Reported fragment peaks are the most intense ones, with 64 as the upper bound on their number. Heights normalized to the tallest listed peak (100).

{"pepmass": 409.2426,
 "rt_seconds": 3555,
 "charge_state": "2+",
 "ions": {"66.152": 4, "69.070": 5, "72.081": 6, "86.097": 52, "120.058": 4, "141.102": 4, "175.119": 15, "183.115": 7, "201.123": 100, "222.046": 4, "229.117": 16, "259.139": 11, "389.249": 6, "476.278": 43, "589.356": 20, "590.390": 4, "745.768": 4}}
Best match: DLISLTR, probability 98%
Mass error: +0.2 ppm
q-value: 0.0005
Organism: Streptococcus pneumoniae
Order taken from the database: D1-L2, L5-T6
Annotated peaks: 175.12 = y1, 389.25 = y3, 476.28 = y4, 589.36 = y5, 229.12 = b2, 259.14 = y2-NH3, 201.12 = a2, 86.10 = Imm-L/I

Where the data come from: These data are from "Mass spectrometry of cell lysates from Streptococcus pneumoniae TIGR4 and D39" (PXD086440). Species in the dataset: Streptococcus pneumoniae TIGR4 and Streptococcus pneumoniae D39. Digestion was done with trypsin. Instrument of acquisition: Q Exactive HF.